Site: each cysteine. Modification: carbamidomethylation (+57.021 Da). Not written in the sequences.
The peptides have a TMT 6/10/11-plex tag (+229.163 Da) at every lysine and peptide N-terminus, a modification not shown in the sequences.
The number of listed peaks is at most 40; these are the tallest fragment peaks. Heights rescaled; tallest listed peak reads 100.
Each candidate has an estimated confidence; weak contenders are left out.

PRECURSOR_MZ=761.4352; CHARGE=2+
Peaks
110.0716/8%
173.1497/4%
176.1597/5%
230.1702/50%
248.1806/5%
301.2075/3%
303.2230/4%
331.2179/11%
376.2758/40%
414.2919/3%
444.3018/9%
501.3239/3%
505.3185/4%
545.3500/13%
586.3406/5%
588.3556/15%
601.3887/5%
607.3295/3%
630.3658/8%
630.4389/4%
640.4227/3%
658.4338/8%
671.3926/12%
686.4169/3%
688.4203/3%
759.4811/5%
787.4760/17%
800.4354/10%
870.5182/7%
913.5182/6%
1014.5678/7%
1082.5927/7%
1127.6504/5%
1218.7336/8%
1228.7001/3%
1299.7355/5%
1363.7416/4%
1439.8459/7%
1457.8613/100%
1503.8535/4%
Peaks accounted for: y1 +K at 376.2758; y3 +PD at 588.3556; b1 +T at 331.2179; b2 +L at 444.3018; b3 +T at 545.3500; b4 +I at 658.4338; b5 +E at 787.4760; y4-CH4SO at 671.3926; y5-CH4SO at 800.4354; y6-CH4SO at 913.5182; y7-CH4SO at 1014.5678; y8-CH4SO at 1127.6504; b4-H2O at 640.4227; b6-CH4SO at 870.5182; b8-CH4SO at 1082.5927; a1 at 303.2230; a4 at 630.4389; a5 at 759.4811; intact tag at 230.1702
Candidate: TLTIEM[+15.9949]PDK (99%)
Modifications: oxidation on M6
Theoretical neutral mass: 1520.8526 Da

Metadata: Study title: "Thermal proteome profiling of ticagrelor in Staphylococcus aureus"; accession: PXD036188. The sample was taken from Staphylococcus aureus. Sample details: tmt mix: ticagrelor doses and temperatures (2D thermal proteome profiling). Enzymatic digestion was performed using trypsin. Data were collected on Q Exactive.